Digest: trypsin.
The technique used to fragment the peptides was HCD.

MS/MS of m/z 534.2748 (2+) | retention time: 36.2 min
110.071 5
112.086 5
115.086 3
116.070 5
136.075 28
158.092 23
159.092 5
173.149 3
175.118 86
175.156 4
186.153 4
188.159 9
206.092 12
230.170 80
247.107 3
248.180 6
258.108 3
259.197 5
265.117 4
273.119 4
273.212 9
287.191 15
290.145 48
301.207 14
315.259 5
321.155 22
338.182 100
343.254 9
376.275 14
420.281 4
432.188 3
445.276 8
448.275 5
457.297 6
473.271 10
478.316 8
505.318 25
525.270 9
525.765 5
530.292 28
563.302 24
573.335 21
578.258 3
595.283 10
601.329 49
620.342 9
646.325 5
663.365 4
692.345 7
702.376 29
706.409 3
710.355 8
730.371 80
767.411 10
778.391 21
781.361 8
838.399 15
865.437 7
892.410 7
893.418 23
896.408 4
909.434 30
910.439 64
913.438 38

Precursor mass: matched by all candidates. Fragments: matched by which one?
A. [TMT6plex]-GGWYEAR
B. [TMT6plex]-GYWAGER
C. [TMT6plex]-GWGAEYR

C.

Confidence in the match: 99%
Fragment ions:
| m/z | ion |
|---|---|
| 175.118 | y1 |
| 338.182 | y2 |
| 595.283 | y5 |
| 781.361 | y6 |
| 287.191 | b1 |
| 473.271 | b2 |
| 530.292 | b3 |
| 601.329 | b4 |
| 730.371 | b5 |
| 158.092 | y1-NH3 |
| 321.155 | y2-NH3 |
| 578.258 | y5-NH3 |
| 259.197 | a1 |
| 445.276 | a2 |
| 573.335 | a4 |
| 702.376 | a5 |
| 525.270 | prec-H2O(2+) |
| 525.765 | prec-NH3(2+) |
| 258.108 | internal GAE |
| 112.086 | imm R-NH3 |
| 136.075 | imm Y |
| 159.092 | imm W |
| 230.170 | tag ion |